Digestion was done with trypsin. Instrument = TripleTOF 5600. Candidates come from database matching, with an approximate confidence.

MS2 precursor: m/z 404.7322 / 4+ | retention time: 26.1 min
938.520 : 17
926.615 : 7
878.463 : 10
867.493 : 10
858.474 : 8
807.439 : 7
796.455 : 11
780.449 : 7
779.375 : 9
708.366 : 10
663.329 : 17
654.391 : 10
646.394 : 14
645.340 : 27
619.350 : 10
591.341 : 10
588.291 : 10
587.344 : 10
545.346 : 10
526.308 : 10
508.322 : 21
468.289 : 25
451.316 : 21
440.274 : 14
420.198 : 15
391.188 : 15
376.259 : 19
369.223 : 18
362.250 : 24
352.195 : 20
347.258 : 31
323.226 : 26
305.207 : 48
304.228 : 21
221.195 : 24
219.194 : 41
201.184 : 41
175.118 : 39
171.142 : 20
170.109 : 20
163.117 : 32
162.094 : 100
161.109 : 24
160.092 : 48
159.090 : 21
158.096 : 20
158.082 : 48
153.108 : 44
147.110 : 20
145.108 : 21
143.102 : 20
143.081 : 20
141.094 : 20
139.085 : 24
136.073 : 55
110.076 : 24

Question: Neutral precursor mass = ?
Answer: It comes to 1614.900 Da, via (m/z − 1.00728) × 4.

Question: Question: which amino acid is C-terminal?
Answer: Arginine (R).

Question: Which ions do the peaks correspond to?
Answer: y1 +R 175.12; y3 +PP 369.22; y7 796.46; y8 +A 867.49; y9 +A 938.52; y10++ +L 526.31; y3-NH3 352.20; y6-NH3 708.37; a1 440.27; imm(Y) 136.07

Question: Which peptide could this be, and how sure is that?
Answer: {"(+304.21)-YPLAAAAERPPR": "confident, 98%"}